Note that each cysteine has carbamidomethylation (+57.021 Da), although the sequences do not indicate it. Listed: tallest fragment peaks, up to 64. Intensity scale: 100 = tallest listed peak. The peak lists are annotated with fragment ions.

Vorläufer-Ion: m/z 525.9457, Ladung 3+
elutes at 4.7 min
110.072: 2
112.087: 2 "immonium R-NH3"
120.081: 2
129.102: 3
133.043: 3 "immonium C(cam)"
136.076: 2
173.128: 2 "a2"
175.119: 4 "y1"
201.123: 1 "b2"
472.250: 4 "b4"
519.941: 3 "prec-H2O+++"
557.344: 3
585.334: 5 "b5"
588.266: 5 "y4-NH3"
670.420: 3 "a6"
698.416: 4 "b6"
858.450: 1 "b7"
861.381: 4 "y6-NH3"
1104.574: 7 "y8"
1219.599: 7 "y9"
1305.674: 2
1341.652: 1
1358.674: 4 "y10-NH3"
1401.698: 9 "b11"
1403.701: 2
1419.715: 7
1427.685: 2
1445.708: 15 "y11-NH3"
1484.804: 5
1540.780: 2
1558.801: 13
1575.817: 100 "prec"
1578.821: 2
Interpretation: LSRDLICLCRNR
Chance of being right: 0.99
Formula: C63H114N24O19S2 | Mass error: +1.2 ppm | Intensity explained: 80% | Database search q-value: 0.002 | Protein: Alpha-defensin 21 (Defa21, Q8C1P2)

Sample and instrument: The material is from Mus musculus. The study asks whether raised plasma GLP-1 and PYY after bariatric surgery come from changes in gut hormone production. Peptides were profiled in stomach, intestinal regions and pancreas of mice after vertical sleeve gastrectomy or sham surgery. Sample conditions: extract: 80% acetonitrile supernatant, HLB solid phase extraction, reduced and alkylated peptides. Enzyme: none (no digestion step). Acquired on Q Exactive.